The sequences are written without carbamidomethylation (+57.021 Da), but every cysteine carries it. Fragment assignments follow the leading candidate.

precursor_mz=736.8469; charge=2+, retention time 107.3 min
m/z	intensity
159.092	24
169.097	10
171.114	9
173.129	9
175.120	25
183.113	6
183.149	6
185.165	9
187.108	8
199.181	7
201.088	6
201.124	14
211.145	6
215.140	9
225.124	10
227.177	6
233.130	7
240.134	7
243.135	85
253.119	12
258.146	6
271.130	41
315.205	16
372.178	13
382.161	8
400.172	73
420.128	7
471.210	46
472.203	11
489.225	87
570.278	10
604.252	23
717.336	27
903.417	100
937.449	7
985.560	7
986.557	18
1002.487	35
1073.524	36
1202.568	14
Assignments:
903.417  y7
489.225  y4
243.135  a2
400.172  b3
471.210  b4
271.130  b2
1073.524  y9
1002.487  y8
717.336  y6
175.120  y1
159.092  imm. W
604.252  y5
1202.568  y10
372.178  a3
253.119  b2-H2O
472.203  y4-NH3
570.278  b5
171.114  int. AV
382.161  b3-H2O
201.088  int. EA
Match: (ac)-DLEAVWLDGPCR
Reliability: leaning

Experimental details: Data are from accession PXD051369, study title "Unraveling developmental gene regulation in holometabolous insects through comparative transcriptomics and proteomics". Source species: Bombyx mori. Sample details: material: whole animal; time: pupa, day 3 post-pupation; stage: pupa. Proteins were digested with trypsin. The peptide ions were fragmented by HCD; the mass spectrometer was Orbitrap Exploris 480.